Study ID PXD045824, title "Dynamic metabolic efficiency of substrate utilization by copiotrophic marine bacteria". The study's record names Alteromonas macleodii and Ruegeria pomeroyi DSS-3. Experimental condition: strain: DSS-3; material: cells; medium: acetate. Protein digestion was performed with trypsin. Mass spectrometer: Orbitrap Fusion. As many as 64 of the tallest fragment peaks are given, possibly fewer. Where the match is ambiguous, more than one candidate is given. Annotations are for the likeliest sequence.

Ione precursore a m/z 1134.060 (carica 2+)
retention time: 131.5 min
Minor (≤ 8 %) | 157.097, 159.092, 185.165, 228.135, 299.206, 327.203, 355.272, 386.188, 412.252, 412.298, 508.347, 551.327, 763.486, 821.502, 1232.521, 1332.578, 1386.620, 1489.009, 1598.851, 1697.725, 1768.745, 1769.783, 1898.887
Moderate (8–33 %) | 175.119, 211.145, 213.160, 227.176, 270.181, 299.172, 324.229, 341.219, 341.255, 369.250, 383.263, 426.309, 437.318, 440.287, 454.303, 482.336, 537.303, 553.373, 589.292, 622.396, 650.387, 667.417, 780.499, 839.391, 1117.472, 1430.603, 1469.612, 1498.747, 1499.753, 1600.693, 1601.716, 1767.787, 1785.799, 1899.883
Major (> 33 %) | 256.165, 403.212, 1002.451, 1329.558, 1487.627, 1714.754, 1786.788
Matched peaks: 157.097 [b2], 159.092 [Imm-W], 175.119 [y1], 185.165 [VL-CO internal], 213.160 [VL internal], 227.176 [LL internal], 228.135 [NL internal], 256.165 [b3], 270.181 [GVL internal], 299.172 [LAN internal], 341.255 [a4], 369.250 [b4], 383.263 [GVLL internal], 386.188 [y3-NH3], 403.212 [y3], 482.336 [b5], 553.373 [b6], 589.292 [y4], 650.387 [b7-NH3], 667.417 [b7], 780.499 [b8], 839.391 [y6], 1002.451 [y7], 1117.472 [y8], 1232.521 [y9], 1329.558 [y10], 1430.603 [y11], 1469.612 [y12-H2O], 1487.627 [y12], 1498.747 [b15-NH3], 1499.753 [b15-NH3 13C], 1600.693 [y13], 1697.725 [y14-NH3], 1714.754 [y14], 1767.787 [y15-H2O], 1768.745 [y15-NH3], 1785.799 [y15], 1786.788 [y15 13C], 1898.887 [y16]
Peptide call: VGVLLANLGTPDDYSYWPMR
ID confidence: secure, 99%
Mods: none | Elemental formula: C104H155N25O30S | Calculated mass: 2266.1092 Da | Share of listed intensity explained: 80% | Cleavages seen: 16 of 19 | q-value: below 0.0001 | Source protein: Ferrochelatase (hemH, Q5LWM0) | Protein's organism: Ruegeria pomeroyi | Neutral mass: 2266.105 Da | Stretches of unproven order: V1-G2, S15-Y16, P18-M19